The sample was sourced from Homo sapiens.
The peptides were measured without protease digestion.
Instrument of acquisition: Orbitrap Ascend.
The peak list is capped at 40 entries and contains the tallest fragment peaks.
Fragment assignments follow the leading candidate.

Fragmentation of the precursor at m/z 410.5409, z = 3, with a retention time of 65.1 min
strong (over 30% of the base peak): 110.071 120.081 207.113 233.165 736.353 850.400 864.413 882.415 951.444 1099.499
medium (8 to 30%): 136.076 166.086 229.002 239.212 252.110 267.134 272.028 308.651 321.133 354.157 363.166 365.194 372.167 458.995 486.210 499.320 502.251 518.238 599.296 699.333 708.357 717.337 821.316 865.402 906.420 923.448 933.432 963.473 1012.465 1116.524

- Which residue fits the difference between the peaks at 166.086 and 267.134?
  The match is threonine (T): gap 101.048, residue mass 101.048.

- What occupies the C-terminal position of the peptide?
  The residue is phenylalanine (F).

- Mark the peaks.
  y(1) +F: 166.086
y(2) +T: 267.134
y(4) +HN: 518.238
y(7) +HNI: 882.415
y(9) +SF: 1116.524
b(5): 599.296
b(8) +IHN: 963.473
y(3)-H2O: 363.166
y(7)-H2O: 864.413
y(7)-NH3: 865.402
y(8)-NH3: 1012.465
y(9)-NH3: 1099.499
HN internal: 252.110
SFH-H2O internal: 354.157
HNI internal: 365.194
SFH internal: 372.167
SFHN internal: 486.210
HNIH internal: 502.251
imm. H: 110.071
imm. F: 120.081

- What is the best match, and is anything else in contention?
  ISFHNIHNTF [0.99]

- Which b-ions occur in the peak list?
  b5 and b8.

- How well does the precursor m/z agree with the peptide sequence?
  We calculate m/z 410.5402, so the error is +1.6 ppm.

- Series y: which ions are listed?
  y1, y2, y4, y7 and y9.